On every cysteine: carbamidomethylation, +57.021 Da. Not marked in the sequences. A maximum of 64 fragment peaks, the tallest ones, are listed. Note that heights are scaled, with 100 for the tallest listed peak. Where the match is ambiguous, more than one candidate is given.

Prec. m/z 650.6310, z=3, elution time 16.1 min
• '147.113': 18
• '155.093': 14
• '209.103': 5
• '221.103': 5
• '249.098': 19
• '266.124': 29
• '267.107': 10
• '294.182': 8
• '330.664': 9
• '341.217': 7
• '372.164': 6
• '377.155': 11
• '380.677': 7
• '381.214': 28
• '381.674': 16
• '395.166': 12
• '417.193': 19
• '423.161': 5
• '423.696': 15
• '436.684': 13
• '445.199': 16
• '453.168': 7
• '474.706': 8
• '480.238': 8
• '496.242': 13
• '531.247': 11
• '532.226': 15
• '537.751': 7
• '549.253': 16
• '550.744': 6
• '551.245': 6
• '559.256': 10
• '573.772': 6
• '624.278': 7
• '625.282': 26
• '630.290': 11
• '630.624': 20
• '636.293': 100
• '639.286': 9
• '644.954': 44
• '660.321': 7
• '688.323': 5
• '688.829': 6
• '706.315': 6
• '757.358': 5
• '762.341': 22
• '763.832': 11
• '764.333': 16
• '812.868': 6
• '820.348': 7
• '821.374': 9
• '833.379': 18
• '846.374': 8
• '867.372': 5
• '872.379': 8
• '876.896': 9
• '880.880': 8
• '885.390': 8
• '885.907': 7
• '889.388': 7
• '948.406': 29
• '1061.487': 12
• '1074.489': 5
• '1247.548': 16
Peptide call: HQEHK[Carbamyl]GEIDAHEDSFK [55%]; alternatively [Carbamyl]-HQEHKGEIDAHEDSFK [40%]
Localization is not certain.
Source protein: Spectrin alpha chain, non-erythrocytic 1 (SPTAN1, Q13813)
Species: Homo sapiens
Interpreted peaks for the leading candidate: 147.113 [y1] | 209.103 [AH internal] | 249.098 [b2-NH3] | 266.124 [b2] | 267.107 [EH internal] | 294.182 [y2] | 372.164 [b6-NH3^2] | 377.155 [b3-H2O] | 380.677 [b6^2] | 381.214 [y3] | 381.674 [y6^2] | 395.166 [b3] | 417.193 [y7^2] | 436.684 [b7-NH3^2] | 445.199 [b7^2] | 474.706 [y8^2] | 496.242 [y4] | 531.247 [y9^2] | 532.226 [b4] | 550.744 [b9-NH3^2] | 551.245 [b9-NH3^2 isotope] | 559.256 [b9^2] | 624.278 [y11^2] | 625.282 [y5] | 644.954 [parent-NH3^3] | 762.341 [y6] | 820.348 [b14-NH3^2] | 833.379 [y7] | 889.388 [b7] | 948.406 [y8] | 1061.487 [y9] | 1247.548 [y11]

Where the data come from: organism=Homo sapiens. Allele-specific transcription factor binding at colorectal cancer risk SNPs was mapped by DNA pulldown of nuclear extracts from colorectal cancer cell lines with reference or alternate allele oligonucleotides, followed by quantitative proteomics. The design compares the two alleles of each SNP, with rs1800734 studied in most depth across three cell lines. Conditions of this sample: strain: LoVo. Proteins were subjected to digestion with trypsin. Fragmentation was done with HCD.